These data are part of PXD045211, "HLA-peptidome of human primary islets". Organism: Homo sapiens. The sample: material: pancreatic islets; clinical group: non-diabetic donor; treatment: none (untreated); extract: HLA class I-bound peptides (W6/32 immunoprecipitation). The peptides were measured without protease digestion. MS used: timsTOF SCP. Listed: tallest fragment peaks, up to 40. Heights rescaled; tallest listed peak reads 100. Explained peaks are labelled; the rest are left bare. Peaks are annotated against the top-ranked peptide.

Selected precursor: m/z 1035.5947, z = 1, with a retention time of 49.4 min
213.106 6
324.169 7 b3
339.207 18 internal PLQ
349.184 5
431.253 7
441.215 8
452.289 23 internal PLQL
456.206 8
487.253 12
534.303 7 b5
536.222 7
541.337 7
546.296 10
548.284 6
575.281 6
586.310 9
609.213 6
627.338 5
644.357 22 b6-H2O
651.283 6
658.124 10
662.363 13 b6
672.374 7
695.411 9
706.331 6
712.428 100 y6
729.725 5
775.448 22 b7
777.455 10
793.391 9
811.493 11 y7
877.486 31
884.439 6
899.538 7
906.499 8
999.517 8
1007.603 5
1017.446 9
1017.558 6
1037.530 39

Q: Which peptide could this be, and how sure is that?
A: HSVPLQLEL
How sure: 99%
Close rivals: n/a